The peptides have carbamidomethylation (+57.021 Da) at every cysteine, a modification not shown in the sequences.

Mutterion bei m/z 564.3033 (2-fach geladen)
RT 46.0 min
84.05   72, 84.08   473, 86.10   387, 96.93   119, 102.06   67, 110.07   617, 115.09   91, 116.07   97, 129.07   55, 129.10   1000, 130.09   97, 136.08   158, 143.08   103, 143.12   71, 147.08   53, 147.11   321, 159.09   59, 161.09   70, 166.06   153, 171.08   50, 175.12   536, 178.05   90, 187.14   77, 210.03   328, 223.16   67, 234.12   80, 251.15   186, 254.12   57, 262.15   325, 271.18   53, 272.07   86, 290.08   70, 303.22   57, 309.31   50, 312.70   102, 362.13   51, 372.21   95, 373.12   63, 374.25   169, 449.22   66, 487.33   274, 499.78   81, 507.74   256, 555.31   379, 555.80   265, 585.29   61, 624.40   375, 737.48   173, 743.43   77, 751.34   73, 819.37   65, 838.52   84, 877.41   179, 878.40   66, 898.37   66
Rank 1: ECTIHLAKR
Probability correct: 99%
Modified residues: only the fixed ones
Chemical formula: C47H82N16O14S
Calculated mass: 1126.5917 Da
Intensity explained: 43%
Bond coverage: 8 of 8
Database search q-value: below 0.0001
Observed mass: 1126.592 Da
Order not shown by the fragments: none
Ion assignments: y(1) 175.12, y(2) 303.22, y(3) 374.25, y(4) 487.33, y(5) 624.40, y(5)^2 312.70, y(6) 737.48, y(7) 838.52, y(8)^2 499.78, b(2) 290.08, b(2)-H2O 272.07, b(3)-H2O 373.12, a(1) 102.06, int IH-CO 223.16, int IH 251.15, E-H2O immonium 84.05, K-NH3 immonium 84.08, L/I immonium 86.10, H immonium 110.07

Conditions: The sample analysed here came from Drosophila melanogaster. Sample conditions: material: whole larvae lysate; extract: anti-Myc immunoprecipitation. Proteolysis: trypsin. MS instrument: Q Exactive.